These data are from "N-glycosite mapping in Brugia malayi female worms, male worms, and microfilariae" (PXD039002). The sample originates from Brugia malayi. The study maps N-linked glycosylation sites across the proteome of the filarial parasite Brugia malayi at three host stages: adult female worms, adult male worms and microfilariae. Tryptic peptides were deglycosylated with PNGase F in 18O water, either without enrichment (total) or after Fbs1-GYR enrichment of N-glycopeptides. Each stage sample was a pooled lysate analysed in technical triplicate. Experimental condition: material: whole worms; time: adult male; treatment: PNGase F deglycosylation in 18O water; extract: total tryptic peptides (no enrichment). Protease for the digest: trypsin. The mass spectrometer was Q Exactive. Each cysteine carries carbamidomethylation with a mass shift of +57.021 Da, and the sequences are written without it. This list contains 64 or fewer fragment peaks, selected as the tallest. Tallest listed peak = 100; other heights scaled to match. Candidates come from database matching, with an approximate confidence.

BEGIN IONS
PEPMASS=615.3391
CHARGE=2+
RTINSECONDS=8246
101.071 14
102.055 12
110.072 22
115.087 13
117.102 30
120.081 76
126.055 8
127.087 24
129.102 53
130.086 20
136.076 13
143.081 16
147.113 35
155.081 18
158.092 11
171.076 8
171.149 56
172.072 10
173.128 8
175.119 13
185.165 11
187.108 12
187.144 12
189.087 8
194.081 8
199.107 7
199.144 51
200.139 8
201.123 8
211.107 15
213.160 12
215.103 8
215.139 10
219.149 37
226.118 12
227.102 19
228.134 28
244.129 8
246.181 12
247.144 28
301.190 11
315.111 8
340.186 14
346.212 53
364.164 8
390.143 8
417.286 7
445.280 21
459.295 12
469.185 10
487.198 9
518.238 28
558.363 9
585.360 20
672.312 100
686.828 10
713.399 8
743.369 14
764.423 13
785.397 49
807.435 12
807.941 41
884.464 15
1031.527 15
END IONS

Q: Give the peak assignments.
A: y1 +K = 147.11, y3 +CG = 364.16, y5 +PG = 518.24, y7 +GP = 672.31, y8 +L = 785.40, y9 +V = 884.46, y10 +F = 1031.53, b2 +VV = 199.14, b3 +F = 346.21, b4 +V = 445.28, b5 +L = 558.36, y1-H2O = 129.10, y1-NH3 = 130.09, y2-NH3 = 187.11, a2 = 171.15, a4 = 417.29, internal-GP-CO = 127.09, internal-GP = 155.08, internal-VL-CO = 185.17, internal-VL = 213.16, internal-VF-CO = 219.15, internal-VF = 247.14, internal-PGC = 315.11, internal-VFVL = 459.30, internal-PPGCG = 469.19, F immonium = 120.08

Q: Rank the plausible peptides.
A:
* VVFVLGPPGCGK - secure

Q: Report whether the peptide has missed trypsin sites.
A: Missed sites: 0.

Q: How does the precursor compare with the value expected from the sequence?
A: Computed m/z 615.3392, giving -0.1 ppm error.

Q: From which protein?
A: UMP-CMP kinase (Bm3965, A0A7I4KHF0), residues 10 to 21.

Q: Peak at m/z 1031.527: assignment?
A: The identity of the m/z 1031.527 peak is y10: the last 10 residues (FVLGPPGCGK), charge 1+.